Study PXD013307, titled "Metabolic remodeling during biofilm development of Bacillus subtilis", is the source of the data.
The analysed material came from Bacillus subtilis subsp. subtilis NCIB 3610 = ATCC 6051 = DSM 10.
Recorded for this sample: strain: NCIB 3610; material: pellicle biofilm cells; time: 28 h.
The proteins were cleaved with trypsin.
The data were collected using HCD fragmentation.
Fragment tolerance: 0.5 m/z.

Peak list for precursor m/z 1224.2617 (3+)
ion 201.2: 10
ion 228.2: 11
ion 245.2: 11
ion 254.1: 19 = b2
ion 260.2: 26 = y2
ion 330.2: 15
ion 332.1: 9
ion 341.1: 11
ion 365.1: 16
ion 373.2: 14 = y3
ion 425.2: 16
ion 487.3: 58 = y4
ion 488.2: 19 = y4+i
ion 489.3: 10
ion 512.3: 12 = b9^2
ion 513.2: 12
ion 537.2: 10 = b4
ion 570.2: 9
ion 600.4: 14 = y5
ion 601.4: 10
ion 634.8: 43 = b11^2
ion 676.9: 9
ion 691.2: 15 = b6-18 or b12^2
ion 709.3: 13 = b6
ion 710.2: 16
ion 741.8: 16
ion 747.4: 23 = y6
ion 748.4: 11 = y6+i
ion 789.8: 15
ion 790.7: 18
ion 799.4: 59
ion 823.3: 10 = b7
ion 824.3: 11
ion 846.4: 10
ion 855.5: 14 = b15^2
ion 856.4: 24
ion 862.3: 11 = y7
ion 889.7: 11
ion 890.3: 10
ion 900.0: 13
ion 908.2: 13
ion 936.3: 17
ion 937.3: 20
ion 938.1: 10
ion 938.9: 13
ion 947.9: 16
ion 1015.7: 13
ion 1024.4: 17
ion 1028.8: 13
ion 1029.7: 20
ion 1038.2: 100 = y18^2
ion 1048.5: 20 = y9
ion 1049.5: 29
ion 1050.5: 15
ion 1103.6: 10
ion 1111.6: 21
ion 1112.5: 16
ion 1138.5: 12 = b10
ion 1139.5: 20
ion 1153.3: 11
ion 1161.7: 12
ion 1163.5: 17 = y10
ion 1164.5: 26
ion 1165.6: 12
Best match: RPPWGDNISDEITDLSNYFVTSDGEDFINLLK [99%]
PTMs: none; Molecular formula: C164H244N40O56; Monoisotopic mass: 3669.7475 Da; Error: +4.3 ppm; Share of listed intensity explained: 41%; Source protein: Immunity protein 70 of polymorphic toxin system (zpaN, S5DTL3); Location: 89-120